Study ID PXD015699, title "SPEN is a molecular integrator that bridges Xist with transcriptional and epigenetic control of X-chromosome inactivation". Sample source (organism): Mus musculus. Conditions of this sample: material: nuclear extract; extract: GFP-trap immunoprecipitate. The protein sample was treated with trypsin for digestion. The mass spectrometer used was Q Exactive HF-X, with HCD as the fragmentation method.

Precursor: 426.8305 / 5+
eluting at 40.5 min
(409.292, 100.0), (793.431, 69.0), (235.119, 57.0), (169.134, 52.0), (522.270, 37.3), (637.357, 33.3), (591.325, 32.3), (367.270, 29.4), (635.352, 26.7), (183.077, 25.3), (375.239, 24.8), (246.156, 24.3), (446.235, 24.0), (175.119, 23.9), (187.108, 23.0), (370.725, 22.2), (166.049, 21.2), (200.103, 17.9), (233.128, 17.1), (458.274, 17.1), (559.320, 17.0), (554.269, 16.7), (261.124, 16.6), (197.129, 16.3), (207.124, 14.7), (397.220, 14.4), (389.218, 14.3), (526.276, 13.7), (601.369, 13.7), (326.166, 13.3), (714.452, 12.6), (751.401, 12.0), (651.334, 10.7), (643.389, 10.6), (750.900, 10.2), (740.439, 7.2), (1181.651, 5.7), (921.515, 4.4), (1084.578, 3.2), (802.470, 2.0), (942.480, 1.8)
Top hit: AQPVPHYGVPYKPHIAEAR, near certain
Chemical formula: C99H148N28O25 | Precursor mass error: -0.4 ppm | Intensity explained: 35% | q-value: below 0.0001 | Source protein: Targeting protein for Xklp2 (Tpx2, A2APB8) | Protein positions: 512-530 | Protein's organism: Mus musculus | Observed mass: 2129.116 Da | Order not fixed by the main ion series: A1-Q2, P3-H6, Y7-V9, P10-K12, P13-H14, A16-E17
Matched peaks: y1 175.119; y2 246.156; y4 446.235; y5 559.320; y7 793.431; y7^2+ 397.220; y10 1181.651; y10^2+ 591.325; y13^2+ 750.900; b2 200.103; b2-NH3 183.077; int. PYK 389.218; int. YKPH 526.276; int. PHYGV 554.269; y13^2+ M+1 751.401